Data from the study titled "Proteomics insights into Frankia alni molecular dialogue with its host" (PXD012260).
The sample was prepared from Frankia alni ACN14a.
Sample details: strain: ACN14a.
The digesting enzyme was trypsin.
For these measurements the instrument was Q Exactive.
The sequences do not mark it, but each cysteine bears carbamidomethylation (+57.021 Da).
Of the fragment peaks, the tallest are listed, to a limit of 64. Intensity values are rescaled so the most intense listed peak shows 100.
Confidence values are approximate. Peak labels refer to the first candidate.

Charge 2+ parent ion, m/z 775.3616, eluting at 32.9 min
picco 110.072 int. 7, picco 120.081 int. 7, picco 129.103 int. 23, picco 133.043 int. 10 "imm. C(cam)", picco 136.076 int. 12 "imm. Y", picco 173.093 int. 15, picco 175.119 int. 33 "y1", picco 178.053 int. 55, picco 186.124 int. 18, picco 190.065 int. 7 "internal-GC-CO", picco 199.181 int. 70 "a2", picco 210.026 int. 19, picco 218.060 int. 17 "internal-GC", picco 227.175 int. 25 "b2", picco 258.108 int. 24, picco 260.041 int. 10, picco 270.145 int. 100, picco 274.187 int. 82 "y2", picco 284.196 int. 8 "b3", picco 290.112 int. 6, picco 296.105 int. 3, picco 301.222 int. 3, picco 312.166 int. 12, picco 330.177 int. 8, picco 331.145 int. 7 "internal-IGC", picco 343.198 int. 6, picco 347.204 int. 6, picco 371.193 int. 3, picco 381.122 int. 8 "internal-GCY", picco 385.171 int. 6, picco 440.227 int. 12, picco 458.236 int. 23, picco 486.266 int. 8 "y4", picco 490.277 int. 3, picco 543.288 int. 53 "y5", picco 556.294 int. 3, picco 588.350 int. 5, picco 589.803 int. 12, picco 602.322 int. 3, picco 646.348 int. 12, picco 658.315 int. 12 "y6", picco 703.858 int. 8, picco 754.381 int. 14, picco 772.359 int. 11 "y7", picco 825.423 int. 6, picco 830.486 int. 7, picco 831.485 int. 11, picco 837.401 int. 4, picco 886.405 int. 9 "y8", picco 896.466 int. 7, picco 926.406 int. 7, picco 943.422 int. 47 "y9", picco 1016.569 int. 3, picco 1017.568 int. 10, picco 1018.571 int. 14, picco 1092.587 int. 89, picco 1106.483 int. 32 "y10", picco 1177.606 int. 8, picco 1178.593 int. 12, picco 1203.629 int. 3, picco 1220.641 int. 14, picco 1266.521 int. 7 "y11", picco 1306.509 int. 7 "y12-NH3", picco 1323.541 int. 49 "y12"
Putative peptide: LIGCYGNNDGPDVR
Conf.: fairly confident, 90%
Not ruled out: nothing close
Mods: only the fixed ones; Elemental formula: C64H100N20O23S; Monoisotopic mass: 1548.6991 Da; Mass error: +6.2 ppm; Intensity explained: 45%; Protein's organism: Frankia alni
Probably co-isolated: GSGKQPVATTMAFVR (2+, m/z 775.41): 330.177 -> b4 | 458.236 -> b5 | 825.423 -> y7 | 896.466 -> y8 | 1092.587 -> y10 | 1220.641 -> y11